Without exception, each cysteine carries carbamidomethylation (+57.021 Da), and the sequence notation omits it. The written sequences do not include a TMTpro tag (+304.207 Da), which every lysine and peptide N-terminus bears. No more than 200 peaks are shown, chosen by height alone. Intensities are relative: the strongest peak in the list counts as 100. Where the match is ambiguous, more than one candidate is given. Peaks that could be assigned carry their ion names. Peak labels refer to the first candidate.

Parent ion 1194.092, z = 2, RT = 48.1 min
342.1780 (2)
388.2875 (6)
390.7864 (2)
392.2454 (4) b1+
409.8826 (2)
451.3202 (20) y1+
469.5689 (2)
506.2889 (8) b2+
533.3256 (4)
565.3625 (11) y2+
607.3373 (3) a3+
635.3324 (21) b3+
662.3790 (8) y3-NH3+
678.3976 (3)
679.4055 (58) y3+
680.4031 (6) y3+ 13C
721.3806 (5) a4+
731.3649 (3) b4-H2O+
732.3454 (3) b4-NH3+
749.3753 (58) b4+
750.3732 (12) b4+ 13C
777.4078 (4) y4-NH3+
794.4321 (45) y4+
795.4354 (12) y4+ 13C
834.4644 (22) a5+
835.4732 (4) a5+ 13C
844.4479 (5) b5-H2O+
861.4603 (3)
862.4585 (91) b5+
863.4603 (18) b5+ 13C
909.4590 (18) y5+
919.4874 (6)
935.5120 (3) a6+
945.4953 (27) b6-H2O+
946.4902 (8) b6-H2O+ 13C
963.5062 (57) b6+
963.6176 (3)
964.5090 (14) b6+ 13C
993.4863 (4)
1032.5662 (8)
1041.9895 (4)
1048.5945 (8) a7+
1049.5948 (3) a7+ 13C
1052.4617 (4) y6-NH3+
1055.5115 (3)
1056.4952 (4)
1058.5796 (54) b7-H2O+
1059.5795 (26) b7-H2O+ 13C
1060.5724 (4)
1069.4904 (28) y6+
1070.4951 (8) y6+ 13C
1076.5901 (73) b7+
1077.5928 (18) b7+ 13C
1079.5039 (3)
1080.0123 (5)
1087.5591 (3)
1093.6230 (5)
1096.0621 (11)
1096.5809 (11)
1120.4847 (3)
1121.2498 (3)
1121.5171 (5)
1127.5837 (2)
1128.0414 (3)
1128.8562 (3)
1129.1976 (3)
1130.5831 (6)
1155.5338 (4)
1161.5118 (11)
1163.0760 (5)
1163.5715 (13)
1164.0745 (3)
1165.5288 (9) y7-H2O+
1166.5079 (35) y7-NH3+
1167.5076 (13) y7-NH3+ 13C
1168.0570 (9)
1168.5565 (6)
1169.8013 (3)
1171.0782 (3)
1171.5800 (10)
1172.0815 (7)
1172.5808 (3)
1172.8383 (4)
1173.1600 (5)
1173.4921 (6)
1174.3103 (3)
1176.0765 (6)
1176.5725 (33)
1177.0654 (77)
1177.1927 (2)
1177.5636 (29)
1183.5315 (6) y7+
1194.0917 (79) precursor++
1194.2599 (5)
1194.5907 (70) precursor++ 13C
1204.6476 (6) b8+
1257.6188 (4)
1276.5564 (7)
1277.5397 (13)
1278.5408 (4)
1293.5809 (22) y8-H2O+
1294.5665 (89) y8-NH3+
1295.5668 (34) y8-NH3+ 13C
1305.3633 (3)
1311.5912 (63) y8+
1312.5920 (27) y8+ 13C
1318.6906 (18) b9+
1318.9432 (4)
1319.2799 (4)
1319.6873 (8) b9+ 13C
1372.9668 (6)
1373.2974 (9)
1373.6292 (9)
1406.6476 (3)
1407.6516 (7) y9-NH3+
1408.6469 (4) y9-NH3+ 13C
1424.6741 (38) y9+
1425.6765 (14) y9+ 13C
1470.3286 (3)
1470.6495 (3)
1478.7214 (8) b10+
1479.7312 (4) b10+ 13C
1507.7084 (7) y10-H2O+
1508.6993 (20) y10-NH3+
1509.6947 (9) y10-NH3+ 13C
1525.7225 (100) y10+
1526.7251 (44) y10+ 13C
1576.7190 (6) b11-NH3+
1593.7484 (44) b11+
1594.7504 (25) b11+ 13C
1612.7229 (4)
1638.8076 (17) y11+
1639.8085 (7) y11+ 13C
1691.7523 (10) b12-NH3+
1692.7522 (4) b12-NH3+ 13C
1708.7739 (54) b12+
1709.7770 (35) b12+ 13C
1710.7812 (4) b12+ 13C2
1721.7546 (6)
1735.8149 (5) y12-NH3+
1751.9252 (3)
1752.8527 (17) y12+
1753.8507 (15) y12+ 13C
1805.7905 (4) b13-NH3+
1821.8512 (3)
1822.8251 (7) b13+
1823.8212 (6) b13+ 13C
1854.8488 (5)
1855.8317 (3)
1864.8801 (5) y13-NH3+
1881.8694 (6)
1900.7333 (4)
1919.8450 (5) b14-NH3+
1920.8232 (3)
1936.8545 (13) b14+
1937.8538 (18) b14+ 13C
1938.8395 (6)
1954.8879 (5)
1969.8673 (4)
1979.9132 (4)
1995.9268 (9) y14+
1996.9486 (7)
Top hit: SNENITIQNCDDNNK
How sure: near certain, 99%
Mods: only the fixed ones
Molecular formula: C84[13C]14H161N25[15N]4O37S
Theoretical neutral mass: 2386.1680 Da
Cleavages seen: 14 of 14
Taxon: Plasmodium falciparum
Observed mass: 2386.169 Da
Stretches of unproven order: none

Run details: Species sampled: Plasmodium falciparum 3D7. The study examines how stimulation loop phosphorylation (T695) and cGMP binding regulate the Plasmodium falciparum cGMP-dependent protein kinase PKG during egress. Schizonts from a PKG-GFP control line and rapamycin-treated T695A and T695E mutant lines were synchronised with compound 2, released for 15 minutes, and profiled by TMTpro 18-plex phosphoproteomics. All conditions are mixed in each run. Sample details: strain: 3D7; material: schizonts; treatment: compound 2 for 2 h then washout for 15 min; extract: phosphopeptides (SMOAC TiO2 and Fe-NTA), high pH reversed-phase fraction; tmt mix: PKG-GFP control, pkg T695A and pkg T695E lines (rapamycin treated), 3 biological x 2 technical replicates; fraction: 4. Cleaved with trypsin. How were the spectra acquired? On Orbitrap Eclipse, using CID.